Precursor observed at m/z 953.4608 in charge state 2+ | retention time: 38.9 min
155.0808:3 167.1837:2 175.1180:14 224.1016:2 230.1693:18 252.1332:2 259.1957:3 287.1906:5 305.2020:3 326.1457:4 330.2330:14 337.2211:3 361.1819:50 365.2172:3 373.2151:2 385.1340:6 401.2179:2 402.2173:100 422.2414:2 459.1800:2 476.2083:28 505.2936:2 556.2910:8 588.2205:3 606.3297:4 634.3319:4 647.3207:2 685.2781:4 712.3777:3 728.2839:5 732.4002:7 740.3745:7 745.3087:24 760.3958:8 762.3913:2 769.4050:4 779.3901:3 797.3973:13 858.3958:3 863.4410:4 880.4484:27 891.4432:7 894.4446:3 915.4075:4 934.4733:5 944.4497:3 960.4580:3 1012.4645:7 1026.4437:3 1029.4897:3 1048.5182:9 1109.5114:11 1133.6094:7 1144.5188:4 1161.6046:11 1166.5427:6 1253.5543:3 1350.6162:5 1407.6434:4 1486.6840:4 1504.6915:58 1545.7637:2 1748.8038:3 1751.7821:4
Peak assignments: 175.1180 is y1 +R, 361.1819 is y3 +GE, 476.2083 is y4 +D, 745.3087 is y7 +PGD, 858.3958 is y8 +I, 915.4075 is y9 +G, 1012.4645 is y10 +P, 1109.5114 is y11 +P, 1166.5427 is y12 +G, 1350.6162 is y14 +PS, 1407.6434 is y15 +G, 1504.6915 is y16 +P, 287.1906 is b1 +[+229.1629]-G, 402.2173 is b2 +D, 556.2910 is b4 +PG, 740.3745 is b6 +PS, 797.3973 is b7 +G, 894.4446 is b8 +P, 1048.5182 is b10 +PG, 1161.6046 is b11 +I, 459.1800 is y4-NH3, 728.2839 is y7-NH3, 1486.6840 is y16-H2O, 779.3901 is b7-H2O, 259.1957 is a1, 712.3777 is a6, 769.4050 is a7, 1133.6094 is a11, 944.4497 is parent-H2O²⁺, 155.0808 is int. PG, 252.1332 is int. PGP, 365.2172 is int. PPGI, 385.1340 is int. PGDD, 422.2414 is int. PGIPG, 230.1693 is cleaved tag
First choice: [+229.1629]-GDPGPSGPPGIPGDDGER (prob. 0.99)
Modified residues: a TMT 6/10/11-plex tag on the N-terminus; Chemical formula: C77[13C]4H125N22[15N]O30; Mass error: +0.2 ppm; Bond coverage: 13 of 17; Protein match: Collagen alpha-1(V) chain (Col5a1, O88207); Protein's organism: Mus musculus

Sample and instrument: Species in the dataset: Homo sapiens and Mus musculus. The study identifies ubiquitination substrates of the E3 ligase TRIM2 with ubiquitin-specific proximity labelling and TMT proteomics in transfected HEK293-T cells, maps TMEM106B ubiquitination sites and interactors, and profiles the full proteome of wild type versus TRIM2/TRIM3 double knockout mouse stem cell-derived neurons. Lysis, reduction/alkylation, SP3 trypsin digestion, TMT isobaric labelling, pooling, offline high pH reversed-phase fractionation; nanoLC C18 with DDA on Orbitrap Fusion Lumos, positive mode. Conditions of this sample: method: TMT isobaric labelling, high pH reversed-phase fractionation, nanoLC-MS/MS DDA; fraction: fraction 3. Protease used: trypsin. Note that fragmentation was by HCD.